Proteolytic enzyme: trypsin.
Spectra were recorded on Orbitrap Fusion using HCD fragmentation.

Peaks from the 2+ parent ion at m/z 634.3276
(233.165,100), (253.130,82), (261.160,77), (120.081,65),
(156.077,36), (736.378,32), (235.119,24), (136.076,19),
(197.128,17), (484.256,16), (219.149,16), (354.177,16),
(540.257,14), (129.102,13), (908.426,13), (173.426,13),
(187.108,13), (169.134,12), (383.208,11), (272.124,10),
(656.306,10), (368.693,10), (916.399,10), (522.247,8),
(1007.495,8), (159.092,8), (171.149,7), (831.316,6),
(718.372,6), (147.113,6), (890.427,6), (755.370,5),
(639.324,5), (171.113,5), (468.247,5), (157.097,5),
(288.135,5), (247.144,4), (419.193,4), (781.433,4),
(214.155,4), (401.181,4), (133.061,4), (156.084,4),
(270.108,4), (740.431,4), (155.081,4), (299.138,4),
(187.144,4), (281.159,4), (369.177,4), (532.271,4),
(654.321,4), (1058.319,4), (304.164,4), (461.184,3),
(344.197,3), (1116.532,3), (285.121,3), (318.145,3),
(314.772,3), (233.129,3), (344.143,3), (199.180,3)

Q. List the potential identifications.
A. LFVGDPVWTPH, almost certain

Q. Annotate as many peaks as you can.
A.
156.077	y1
253.130	y2
354.177	y3
540.257	y4
639.324	y5
736.378	y6
368.693	y6²⁺
908.426	y8
1007.495	y9
261.160	b2
235.119	y2-H2O
522.247	y4-H2O
718.372	y6-H2O
233.165	a2
129.102	internal VG-CO
157.097	internal VG
169.134	internal PV-CO
197.128	internal PV
219.149	internal FV-CO
247.144	internal FV
270.108	internal GDP
272.124	internal VGD
288.135	internal WT
304.164	internal FVG
369.177	internal VGDP
383.208	internal PVW
419.193	internal FVGD
484.256	internal PVWT
120.081	immonium F
159.092	immonium W

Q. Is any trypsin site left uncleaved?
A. None.